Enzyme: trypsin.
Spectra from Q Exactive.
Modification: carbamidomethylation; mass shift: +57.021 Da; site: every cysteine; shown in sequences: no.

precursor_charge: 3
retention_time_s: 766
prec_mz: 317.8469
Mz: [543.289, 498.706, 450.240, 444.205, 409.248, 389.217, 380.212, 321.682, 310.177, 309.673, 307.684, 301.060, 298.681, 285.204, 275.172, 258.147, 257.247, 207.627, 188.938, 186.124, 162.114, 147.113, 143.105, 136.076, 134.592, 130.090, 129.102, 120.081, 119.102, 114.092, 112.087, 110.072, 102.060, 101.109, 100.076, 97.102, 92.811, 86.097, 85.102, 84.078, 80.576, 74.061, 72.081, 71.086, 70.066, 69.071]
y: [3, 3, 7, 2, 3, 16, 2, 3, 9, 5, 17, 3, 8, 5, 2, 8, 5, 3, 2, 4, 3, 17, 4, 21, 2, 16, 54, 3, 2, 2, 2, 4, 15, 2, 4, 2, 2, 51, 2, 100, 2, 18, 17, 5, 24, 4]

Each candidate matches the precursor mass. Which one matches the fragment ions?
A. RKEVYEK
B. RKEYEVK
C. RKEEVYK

Candidate C: RKEEVYK. Counting the matched b and y ions gives 5 for A, 5 for B and 9 for C.

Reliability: 0.90
Annotation:
129.102 y1-H2O
136.076 immonium Y
74.061 y1++
72.081 immonium V
147.113 y1
310.177 y2
285.204 b2
143.105 b2++
409.248 y3
207.627 b3++
321.682 b5++
543.289 b4
101.109 immonium K
112.087 immonium R-NH3
134.592 b2-NH3++